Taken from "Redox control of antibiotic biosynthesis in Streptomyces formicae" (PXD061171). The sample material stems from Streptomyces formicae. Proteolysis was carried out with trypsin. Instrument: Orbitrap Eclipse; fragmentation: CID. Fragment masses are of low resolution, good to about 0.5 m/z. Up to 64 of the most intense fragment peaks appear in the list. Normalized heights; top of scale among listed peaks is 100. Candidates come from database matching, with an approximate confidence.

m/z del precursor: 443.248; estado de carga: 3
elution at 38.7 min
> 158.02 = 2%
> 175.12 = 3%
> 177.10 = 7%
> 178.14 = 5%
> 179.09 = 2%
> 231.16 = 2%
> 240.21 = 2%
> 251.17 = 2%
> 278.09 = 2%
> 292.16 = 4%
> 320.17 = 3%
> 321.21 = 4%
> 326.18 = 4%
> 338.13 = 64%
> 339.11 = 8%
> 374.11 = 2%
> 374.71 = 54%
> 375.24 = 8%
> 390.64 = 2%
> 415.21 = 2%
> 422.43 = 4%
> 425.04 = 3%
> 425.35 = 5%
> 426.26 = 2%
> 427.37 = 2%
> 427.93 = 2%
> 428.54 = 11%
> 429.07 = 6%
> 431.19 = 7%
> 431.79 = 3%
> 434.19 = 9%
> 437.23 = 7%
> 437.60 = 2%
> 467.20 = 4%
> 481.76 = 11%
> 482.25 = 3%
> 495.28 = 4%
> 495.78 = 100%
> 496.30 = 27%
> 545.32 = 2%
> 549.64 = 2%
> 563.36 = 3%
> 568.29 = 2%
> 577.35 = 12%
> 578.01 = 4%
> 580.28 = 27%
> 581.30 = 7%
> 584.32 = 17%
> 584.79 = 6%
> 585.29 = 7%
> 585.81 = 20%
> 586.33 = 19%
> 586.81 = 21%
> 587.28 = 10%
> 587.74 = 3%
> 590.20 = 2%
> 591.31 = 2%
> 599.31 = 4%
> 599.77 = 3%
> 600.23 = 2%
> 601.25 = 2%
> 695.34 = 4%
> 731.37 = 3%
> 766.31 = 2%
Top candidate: (+304.21)-RTADIEYR (confidence 99%)
Formula: C51[13C]7H95N15[15N]2O18
Calculated monoisotopic mass: 1326.7217 Da
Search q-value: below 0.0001
Source protein: Glycine--tRNA ligase (glyQS, A0ABY3WQY6)
Protein positions: 264-271
Observed mass: 1326.722 Da
Peak labels:
b6 2+ 495.78
y2 338.13
b4 2+ 374.71
y4 580.28
b7 2+ 577.35
y7 2+ 434.19
y4 isotope 581.30
y3 467.20
y5 695.34
y1 175.12